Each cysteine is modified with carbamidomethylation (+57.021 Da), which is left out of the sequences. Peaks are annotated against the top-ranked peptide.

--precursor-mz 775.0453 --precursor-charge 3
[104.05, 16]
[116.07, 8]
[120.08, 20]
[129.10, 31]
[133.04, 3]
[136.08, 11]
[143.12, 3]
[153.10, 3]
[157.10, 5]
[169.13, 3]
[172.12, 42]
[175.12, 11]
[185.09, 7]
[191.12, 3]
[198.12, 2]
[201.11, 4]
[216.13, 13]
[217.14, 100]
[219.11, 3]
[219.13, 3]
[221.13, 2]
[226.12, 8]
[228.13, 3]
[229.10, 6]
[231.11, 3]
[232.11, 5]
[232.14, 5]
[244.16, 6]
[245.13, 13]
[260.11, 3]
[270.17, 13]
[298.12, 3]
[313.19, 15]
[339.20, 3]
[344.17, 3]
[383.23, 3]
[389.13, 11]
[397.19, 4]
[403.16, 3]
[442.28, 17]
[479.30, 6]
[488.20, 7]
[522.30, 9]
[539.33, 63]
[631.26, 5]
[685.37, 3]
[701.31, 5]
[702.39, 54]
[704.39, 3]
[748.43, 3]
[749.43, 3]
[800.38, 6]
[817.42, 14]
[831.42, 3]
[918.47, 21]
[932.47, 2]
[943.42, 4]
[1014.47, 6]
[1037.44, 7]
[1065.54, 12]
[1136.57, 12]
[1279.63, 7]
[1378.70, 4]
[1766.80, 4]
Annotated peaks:
  104.05 Imm-M
  120.08 Imm-F
  133.04 Imm-C(cam)
  136.08 Imm-Y
  157.10 internal PS-CO
  175.12 y1
  185.09 internal PS
  191.12 internal AF-CO
  198.12 internal SK-H2O
  201.11 internal PM-CO
  216.13 internal SK
  217.14 a2
  219.11 internal AF
  229.10 internal PM
  232.11 internal CV-CO
  232.14 y2
  245.13 b2
  260.11 internal CV
  270.17 y5(2+)
  313.19 internal PSK
  389.13 internal PMC
  403.16 internal CVE[Methyl]
  442.28 y4
  488.20 internal PMCV
  522.30 y5-NH3
  539.33 y5
  631.26 internal PMCVE[Methyl]
  685.37 y6-NH3
  701.31 internal PSKPMC
  702.39 y6
  817.42 y7
  918.47 y8
  1065.54 y9
  1136.57 y10
  1279.63 y11
  1378.70 y12
Match: MIPSKPMCVE[Methyl]AFTDYPPLGR [90%]
Elemental formula: C104H163N25O29S3; Order not shown by the fragments: M1-I2, P3-C8, P17-L18

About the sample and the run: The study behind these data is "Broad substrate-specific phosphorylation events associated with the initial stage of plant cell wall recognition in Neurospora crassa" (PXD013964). Sample species: Neurospora crassa. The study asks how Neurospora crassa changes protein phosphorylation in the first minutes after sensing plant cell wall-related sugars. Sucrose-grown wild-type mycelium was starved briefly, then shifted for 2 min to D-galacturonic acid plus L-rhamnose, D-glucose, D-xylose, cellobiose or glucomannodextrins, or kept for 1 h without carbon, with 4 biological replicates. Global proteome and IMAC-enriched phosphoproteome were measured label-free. Conditions of this sample: strain: FGSC 2489; genotype: wild type; medium: Vogel's salts, pre-grown on 2% sucrose; treatment: glucomannodextrins; dose: 2 mM; time: 2 minute. The peptides come from proteins digested with trypsin. Mass spectrometer: Q Exactive.